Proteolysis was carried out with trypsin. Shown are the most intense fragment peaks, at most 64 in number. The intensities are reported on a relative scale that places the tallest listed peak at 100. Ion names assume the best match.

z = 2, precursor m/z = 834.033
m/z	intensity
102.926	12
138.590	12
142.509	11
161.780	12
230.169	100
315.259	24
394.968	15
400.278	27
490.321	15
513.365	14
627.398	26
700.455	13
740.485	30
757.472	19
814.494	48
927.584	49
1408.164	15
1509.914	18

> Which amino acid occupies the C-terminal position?
Residue: lysine (K).

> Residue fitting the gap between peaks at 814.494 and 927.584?
Delta = 113.090; match: leucine or isoleucine (L/I) (residue mass 113.084).

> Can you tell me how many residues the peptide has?
The peptide is 13 residues long.

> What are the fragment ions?
490.321: y3 +GGK(+229.16), 700.455: y5 +PL, 757.472: y6 +G, 814.494: y7 +G, 927.584: y8 +L, 400.278: b2 +(+229.16)-LG, 513.365: b3 +I, 627.398: b4 +N, 740.485: b5 +L, 315.259: a1, 230.169: intact tag

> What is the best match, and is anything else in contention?
(+229.16)-LGINLLGGPLGGK(+229.16)
Certainty: firm, 99%

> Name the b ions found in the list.
b2, b3, b4 and b5.